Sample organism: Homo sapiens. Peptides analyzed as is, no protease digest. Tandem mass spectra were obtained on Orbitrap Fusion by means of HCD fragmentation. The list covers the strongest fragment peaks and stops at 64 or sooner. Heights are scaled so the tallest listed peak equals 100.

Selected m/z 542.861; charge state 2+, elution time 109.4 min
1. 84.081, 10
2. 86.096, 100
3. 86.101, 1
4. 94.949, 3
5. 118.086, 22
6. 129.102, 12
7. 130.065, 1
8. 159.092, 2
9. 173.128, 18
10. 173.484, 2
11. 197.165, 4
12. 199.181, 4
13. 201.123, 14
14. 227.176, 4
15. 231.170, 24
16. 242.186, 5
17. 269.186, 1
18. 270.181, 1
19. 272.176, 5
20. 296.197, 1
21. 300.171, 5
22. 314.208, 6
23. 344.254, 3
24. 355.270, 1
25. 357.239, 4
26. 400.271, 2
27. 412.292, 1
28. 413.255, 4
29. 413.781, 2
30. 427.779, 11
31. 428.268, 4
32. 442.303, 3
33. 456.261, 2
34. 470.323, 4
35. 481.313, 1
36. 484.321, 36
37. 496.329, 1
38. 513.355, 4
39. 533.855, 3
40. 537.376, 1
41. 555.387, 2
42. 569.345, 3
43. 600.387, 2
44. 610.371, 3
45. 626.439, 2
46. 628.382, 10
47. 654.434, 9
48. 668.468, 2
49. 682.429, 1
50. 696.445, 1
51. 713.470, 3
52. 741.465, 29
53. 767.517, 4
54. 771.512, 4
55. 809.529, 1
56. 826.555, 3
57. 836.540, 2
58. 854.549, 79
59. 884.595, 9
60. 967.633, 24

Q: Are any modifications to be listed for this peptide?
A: No modifications to list.

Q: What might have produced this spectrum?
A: SLIKWILIV (99%)

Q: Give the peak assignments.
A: y1+ = 118.086; y2+ = 231.170; y3+ = 344.254; y6+ = 771.512; y7+ = 884.595; b2+ = 201.123; b3+ = 314.208; b4+ = 442.303; b5+ = 628.382; b6+ = 741.465; b7+ = 854.549; b7++ = 427.779; b8+ = 967.633; b8++ = 484.321; b3-H2O+ = 296.197; b5-H2O+ = 610.371; b7-H2O+ = 836.540; a2+ = 173.128; a5+ = 600.387; a6+ = 713.470; a7+ = 826.555; parent-H2O++ = 533.855; internal-LI-CO = 199.181; internal-LI = 227.176; internal-IK = 242.186; internal-WI-CO = 272.176; internal-WI = 300.171; internal-LIK = 355.270; internal-WIL = 413.255; internal-IKW = 428.268; immonium K-NH3 = 84.081; immonium L/I = 86.096; immonium W = 159.092

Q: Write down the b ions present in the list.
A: b2, b3, b4, b5, b6, b7 and b8.

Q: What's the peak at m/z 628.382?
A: At m/z 628.382 the ion is b5+, which denotes the first 5 residues (SLIKW), charge 1+.